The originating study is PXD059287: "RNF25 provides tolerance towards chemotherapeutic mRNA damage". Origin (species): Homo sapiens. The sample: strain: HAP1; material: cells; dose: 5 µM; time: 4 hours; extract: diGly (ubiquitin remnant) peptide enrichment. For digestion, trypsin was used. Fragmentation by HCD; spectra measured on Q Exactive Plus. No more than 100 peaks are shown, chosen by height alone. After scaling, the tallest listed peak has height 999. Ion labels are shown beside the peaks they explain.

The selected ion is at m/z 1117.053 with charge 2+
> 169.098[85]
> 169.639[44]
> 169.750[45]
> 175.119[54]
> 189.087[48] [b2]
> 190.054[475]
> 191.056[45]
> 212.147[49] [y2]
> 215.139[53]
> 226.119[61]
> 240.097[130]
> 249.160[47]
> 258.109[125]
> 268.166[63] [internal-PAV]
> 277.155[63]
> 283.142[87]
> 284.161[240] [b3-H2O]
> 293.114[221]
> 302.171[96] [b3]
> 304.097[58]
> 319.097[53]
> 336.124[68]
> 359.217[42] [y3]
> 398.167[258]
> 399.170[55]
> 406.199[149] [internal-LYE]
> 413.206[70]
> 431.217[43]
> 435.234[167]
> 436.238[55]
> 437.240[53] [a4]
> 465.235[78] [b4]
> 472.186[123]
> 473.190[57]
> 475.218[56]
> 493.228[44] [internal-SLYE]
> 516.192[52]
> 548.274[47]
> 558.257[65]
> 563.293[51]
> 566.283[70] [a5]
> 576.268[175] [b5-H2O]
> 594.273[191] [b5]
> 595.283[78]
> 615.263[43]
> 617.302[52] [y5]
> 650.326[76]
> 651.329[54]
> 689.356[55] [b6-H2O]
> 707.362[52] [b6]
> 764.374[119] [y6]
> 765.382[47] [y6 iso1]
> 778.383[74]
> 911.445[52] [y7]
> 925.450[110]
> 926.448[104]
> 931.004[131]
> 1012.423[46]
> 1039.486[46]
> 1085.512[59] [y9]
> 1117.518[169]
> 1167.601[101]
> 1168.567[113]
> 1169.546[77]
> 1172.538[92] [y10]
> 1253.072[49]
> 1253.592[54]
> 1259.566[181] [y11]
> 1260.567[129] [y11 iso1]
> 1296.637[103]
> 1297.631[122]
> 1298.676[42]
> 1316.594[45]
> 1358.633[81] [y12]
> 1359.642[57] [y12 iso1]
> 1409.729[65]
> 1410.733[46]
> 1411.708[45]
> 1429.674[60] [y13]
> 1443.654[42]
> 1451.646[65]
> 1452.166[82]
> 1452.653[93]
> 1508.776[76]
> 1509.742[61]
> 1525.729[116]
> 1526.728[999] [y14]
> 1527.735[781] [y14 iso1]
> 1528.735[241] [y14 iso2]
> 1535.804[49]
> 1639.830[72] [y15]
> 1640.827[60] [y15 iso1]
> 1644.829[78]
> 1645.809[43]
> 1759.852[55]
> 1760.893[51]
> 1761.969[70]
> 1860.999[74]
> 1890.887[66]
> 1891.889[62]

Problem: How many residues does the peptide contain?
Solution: 20 residues.

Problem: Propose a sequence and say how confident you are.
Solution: TSLYEIPAVSSSSFFEEFGK(+8.01)
Estimated confidence: high
Not ruled out: -

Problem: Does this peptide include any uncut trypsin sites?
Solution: None.